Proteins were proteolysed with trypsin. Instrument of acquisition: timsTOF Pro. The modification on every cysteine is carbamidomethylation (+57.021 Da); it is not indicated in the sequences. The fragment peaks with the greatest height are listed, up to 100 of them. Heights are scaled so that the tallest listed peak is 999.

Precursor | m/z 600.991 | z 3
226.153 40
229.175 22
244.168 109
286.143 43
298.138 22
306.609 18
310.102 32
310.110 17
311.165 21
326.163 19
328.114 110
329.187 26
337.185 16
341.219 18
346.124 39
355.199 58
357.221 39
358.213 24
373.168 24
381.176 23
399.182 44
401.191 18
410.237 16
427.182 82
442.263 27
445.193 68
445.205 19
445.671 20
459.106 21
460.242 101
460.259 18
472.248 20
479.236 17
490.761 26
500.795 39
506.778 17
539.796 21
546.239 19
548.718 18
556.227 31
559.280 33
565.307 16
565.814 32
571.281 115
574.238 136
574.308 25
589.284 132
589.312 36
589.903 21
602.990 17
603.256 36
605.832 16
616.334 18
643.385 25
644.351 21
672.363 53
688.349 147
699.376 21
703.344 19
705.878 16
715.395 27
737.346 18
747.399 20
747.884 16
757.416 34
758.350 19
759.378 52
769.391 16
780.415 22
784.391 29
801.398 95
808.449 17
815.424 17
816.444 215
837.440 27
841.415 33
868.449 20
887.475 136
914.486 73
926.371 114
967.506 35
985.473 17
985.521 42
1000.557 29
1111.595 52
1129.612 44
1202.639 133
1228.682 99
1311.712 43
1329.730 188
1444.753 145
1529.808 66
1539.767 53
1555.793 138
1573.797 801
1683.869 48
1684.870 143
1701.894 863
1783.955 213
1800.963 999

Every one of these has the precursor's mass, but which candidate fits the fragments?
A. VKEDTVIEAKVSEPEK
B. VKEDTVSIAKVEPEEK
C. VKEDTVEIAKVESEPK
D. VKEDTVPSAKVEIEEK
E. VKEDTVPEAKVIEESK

Chosen: C (VKEDTVEIAKVESEPK).

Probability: 99%
Assignments: {"244.168": "y2", "286.143": "y5-H2O++", "328.114": "int(EDT-H2O)", "346.124": "int(EDT)", "355.199": "y3-H2O", "445.193": "int(EDTV)", "460.242": "y4", "472.248": "b4", "500.795": "y9++", "565.307": "y10++", "571.281": "y5-H2O", "589.284": "y5", "605.832": "y11-H2O++", "672.363": "b6", "688.349": "y6", "705.878": "b13-H2O++", "801.398": "b7", "816.444": "y7", "887.475": "y8", "914.486": "b8", "967.506": "b9-H2O", "985.521": "b9", "1000.557": "y9", "1111.595": "y10-H2O", "1129.612": "y10", "1228.682": "y11", "1311.712": "y12-H2O", "1329.730": "y12", "1444.753": "y13", "1539.767": "b14-H2O", "1555.793": "y14-H2O", "1573.797": "y14", "1683.869": "y15-H2O", "1684.870": "y15-NH3", "1701.894": "y15", "1800.963": "p"}